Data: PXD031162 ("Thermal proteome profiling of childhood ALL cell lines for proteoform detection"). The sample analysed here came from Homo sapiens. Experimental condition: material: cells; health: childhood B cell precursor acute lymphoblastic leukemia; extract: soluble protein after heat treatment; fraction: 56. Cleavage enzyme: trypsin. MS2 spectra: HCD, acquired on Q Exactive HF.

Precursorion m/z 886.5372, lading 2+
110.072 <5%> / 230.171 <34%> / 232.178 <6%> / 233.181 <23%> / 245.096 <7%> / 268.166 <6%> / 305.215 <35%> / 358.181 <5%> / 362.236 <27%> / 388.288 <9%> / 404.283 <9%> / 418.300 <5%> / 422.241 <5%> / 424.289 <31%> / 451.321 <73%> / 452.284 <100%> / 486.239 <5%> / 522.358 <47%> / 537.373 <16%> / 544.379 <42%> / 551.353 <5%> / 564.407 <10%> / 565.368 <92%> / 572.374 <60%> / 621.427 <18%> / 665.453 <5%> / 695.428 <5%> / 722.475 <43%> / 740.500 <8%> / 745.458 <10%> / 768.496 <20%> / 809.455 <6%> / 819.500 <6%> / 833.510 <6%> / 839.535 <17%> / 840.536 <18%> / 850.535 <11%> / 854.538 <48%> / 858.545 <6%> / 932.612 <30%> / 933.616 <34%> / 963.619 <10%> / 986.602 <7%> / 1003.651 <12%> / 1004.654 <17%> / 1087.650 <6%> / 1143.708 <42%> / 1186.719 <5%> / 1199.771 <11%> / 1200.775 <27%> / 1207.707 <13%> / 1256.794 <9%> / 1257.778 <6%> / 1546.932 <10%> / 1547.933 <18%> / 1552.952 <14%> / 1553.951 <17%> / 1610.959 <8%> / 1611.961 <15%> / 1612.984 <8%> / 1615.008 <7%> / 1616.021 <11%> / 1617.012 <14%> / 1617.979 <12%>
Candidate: (+304.21)-FLPM(+15.99)LQTVAK(+304.21) (prob. 0.99)
PTMs: a TMTpro tag on the N-terminus, oxidation on M4 and a TMTpro tag on K10 | Molecular formula: C70[13C]14H140N14[15N]4O20S | Precursor error: +2.0 ppm | Share of listed intensity explained: 52% | Source protein: Myosin light polypeptide 6 (MYL6, P60660) | Measured neutral mass: 1771.060 Da | Termini: one end was not made by the enzyme
Annotation:
451.321,y1
522.358,y2
621.427,y3
722.475,y4
850.535,y5
963.619,y6
1207.707,y8
452.284,b1
565.368,b2
809.455,b4
833.510,y5-NH3
1143.708,y8-CH4SO
1256.794,y9-CH4SO
745.458,b4-CH4SO
858.545,b5-CH4SO
986.602,b6-CH4SO
1087.650,b7-CH4SO
1186.719,b8-CH4SO
424.289,a1
537.373,a2
854.538,precursor-CH4SO^2
358.181,internal LPM(+15.99)
486.239,internal PM(+15.99)LQ
305.215,whole tag